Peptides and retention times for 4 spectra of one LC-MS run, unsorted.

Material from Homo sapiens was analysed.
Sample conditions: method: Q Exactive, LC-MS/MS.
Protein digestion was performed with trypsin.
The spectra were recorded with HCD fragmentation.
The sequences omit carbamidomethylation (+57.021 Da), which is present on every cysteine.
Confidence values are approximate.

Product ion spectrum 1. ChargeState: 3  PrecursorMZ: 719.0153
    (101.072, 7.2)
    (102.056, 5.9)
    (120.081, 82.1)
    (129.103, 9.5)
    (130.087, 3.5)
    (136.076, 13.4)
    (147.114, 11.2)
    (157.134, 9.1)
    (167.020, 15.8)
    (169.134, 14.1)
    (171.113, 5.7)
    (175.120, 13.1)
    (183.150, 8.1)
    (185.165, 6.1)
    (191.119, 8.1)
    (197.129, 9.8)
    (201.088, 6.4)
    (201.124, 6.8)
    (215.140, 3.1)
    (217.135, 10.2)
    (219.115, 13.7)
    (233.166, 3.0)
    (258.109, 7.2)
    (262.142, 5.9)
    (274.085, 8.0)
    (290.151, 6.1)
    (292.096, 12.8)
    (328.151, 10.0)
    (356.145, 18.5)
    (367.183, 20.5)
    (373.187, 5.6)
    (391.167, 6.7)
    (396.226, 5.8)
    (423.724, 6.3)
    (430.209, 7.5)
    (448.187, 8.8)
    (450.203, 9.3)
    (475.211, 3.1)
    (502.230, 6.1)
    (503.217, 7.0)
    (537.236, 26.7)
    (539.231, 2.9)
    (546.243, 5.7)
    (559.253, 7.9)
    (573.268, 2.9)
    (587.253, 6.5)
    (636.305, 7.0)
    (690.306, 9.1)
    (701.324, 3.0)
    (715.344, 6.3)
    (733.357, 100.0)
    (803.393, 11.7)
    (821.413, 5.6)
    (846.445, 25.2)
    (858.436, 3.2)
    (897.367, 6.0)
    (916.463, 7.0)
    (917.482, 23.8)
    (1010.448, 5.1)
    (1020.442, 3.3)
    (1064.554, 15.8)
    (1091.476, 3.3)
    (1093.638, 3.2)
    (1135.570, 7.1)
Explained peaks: 733.357 -> y7, 120.081 -> Imm-F, 537.236 -> y5, 846.445 -> y8, 917.482 -> y9, 367.183 -> y7++, 1064.554 -> y10, 169.134 -> int PV-CO, 219.115 -> int AF, 292.096 -> b3, 147.114 -> y1, 197.129 -> int PV, 129.103 -> y1-H2O, 450.203 -> y4, 448.187 -> b5, 191.119 -> int AF-CO, 274.085 -> b3-H2O, 430.209 -> int GPFQ, 258.109 -> int QE, 101.072 -> Imm-Q, 1135.570 -> y11, 636.305 -> y6, 391.167 -> b4, 587.253 -> int PVSGMD, 201.088 -> int EA, 715.344 -> y7-H2O, 423.724 -> y8++, 290.151 -> int AAF, 502.230 -> int PFQE, 262.142 -> y2, 102.056 -> Imm-E, 373.187 -> int PFQ, 130.087 -> y1-NH3, 1091.476 -> b11, 1020.442 -> b10, 573.268 -> int PFQEA
Proposed sequence: GSM(ox)VGPFQEAAFALPVSGMDK (confidence 0.99)
Eluted at 190.9 min

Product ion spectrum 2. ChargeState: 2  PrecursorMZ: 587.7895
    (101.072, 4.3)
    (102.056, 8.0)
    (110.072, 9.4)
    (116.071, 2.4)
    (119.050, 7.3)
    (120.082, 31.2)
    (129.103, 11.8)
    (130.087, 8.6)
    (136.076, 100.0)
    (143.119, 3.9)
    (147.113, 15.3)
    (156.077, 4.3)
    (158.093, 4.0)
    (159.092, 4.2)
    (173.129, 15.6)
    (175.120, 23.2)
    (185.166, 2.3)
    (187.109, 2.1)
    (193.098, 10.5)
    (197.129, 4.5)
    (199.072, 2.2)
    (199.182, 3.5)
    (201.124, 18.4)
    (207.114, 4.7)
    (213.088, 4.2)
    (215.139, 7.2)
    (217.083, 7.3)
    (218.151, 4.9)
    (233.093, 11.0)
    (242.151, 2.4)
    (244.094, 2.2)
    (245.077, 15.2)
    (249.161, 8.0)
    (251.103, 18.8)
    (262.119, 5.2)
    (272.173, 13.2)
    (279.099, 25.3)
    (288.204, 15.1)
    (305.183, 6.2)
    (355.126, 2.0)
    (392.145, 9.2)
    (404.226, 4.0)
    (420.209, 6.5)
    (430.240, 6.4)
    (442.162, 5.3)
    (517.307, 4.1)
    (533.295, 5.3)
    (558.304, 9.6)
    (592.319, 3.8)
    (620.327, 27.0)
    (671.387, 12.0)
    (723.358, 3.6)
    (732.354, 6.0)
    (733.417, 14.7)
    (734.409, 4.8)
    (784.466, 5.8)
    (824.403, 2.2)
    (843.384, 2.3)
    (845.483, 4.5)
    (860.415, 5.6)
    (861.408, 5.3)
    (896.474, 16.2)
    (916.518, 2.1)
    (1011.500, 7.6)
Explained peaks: 136.076 -> Imm-Y, 620.327 -> y6, 279.099 -> b2, 251.103 -> a2, 201.124 -> y2-NH3, 896.474 -> y8, 147.113 -> y1, 733.417 -> y7, 129.103 -> y1-H2O, 130.087 -> y1-NH3, 1011.500 -> y9, 420.209 -> y4, 305.183 -> y3, 533.295 -> y5, 442.162 -> b3, 218.151 -> y2
Proposed sequence: YN(deam)YLSLDSAK (confidence 0.99)
Eluted at 107.0 min

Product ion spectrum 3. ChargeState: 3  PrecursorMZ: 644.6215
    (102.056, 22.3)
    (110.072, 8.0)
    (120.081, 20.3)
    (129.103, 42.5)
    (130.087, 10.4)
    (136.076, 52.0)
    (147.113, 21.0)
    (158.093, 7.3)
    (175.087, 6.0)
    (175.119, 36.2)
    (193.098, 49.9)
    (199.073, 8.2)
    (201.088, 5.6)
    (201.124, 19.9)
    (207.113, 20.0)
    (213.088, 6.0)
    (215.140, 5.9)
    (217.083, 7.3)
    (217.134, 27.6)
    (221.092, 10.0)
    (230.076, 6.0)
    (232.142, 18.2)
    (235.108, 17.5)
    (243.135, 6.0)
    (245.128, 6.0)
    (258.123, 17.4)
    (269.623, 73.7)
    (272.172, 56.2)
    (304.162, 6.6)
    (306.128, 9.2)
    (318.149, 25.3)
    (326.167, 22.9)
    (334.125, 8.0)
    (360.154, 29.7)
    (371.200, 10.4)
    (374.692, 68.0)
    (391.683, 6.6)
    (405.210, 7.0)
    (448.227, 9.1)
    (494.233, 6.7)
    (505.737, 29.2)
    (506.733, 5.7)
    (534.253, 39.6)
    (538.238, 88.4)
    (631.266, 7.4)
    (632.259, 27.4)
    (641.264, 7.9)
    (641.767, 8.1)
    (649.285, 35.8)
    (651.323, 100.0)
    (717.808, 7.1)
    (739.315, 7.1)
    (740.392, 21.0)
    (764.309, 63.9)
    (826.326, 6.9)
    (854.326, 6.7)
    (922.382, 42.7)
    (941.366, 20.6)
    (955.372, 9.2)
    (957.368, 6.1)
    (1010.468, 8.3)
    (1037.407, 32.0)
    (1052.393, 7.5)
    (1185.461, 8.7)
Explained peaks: 651.323 -> b5, 538.238 -> b4, 269.623 -> b4++, 374.692 -> b6++, 764.309 -> y6, 922.382 -> y8, 534.253 -> y4, 175.119 -> y1, 649.285 -> y5, 1037.407 -> y9, 360.154 -> int PFD, 505.737 -> b8++, 217.134 -> int PF-CO, 632.259 -> y5-NH3, 326.167 -> b5++, 102.056 -> Imm-E, 120.081 -> Imm-F, 448.227 -> b7++, 1010.468 -> b8, 199.073 -> int TN(deam)-H2O, 641.767 -> y11++ isotope, 110.072 -> Imm-H, 641.264 -> y11++, 631.266 -> y5-H2O, 217.083 -> int TN(deam), 158.093 -> y1-NH3, 405.210 -> y3, 304.162 -> y2, 245.128 -> int PF
Proposed sequence: HREDIPFDGTN(deam)DETER (confidence 0.99)
Eluted at 71.9 min

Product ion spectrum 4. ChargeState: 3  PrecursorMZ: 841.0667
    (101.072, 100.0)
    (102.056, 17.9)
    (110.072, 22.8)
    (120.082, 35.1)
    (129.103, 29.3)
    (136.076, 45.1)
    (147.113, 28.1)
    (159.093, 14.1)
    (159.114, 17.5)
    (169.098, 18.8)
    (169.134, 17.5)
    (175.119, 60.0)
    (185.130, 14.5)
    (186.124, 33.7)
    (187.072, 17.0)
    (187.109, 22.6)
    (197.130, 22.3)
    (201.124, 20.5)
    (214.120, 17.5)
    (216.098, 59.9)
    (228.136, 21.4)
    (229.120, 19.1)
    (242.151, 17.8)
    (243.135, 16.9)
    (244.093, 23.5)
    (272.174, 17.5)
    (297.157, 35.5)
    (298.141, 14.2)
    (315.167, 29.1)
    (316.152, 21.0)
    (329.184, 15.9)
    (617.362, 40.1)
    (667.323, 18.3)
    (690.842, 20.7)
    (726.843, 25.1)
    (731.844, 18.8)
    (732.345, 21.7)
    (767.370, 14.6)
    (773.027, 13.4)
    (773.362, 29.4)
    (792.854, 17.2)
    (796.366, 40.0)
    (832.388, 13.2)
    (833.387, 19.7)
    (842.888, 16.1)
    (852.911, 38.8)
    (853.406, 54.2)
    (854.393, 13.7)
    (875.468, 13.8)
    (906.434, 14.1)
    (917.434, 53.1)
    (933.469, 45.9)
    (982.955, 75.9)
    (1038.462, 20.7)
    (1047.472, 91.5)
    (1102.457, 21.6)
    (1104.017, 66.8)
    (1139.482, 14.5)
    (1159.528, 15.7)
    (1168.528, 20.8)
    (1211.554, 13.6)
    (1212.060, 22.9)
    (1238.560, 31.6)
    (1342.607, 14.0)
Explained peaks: 101.072 -> Imm-Q, 1047.472 -> y17++, 982.955 -> y16++, 1104.017 -> y18++, 175.119 -> y1, 216.098 -> int SQ, 853.406 -> y14++ isotope, 917.434 -> y15++, 933.469 -> y8, 617.362 -> y5, 796.366 -> y13++, 852.911 -> y14++, 297.157 -> b3-H2O, 315.167 -> b3, 1212.060 -> y20++ isotope, 187.109 -> b2, 732.345 -> y12++ isotope, 316.152 -> int SDL, 1038.462 -> y17-H2O++, 201.124 -> int LS, 229.120 -> int DL, 169.098 -> b2-H2O, 731.844 -> y12++, 667.323 -> y11++, 102.056 -> Imm-E, 242.151 -> int QL, 159.114 -> a2, 243.135 -> int LE, 842.888 -> b14-H2O++, 329.184 -> int SQL, 1159.528 -> y19-NH3++, 298.141 -> b3-NH3, 1211.554 -> y20++
Proposed sequence: VSQLEMELEEERN(deam)NSDLLSER (confidence 0.95)
Eluted at 134.8 min